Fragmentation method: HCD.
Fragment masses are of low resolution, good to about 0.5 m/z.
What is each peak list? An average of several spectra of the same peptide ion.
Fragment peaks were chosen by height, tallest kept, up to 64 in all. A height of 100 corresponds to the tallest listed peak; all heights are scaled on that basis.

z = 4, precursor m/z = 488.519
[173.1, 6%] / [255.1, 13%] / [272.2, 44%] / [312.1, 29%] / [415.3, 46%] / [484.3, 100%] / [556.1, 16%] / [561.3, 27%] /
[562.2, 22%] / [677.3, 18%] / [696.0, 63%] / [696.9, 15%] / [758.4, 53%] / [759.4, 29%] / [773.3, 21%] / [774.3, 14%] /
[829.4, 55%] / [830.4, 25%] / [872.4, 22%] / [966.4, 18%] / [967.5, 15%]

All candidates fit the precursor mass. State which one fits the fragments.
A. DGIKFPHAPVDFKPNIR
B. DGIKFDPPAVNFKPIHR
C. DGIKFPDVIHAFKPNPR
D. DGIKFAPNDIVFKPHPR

C.

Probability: 99%
Peaks accounted for:
173.1: b2
255.1: y2-NH3
272.2: y2
415.3: y7++
556.1: y14+++
561.3: b5
696.0: y12++
758.4: y6
759.4: y6 M+1
773.3: b7
829.4: y7
830.4: y7 M+1
872.4: b8
966.4: y8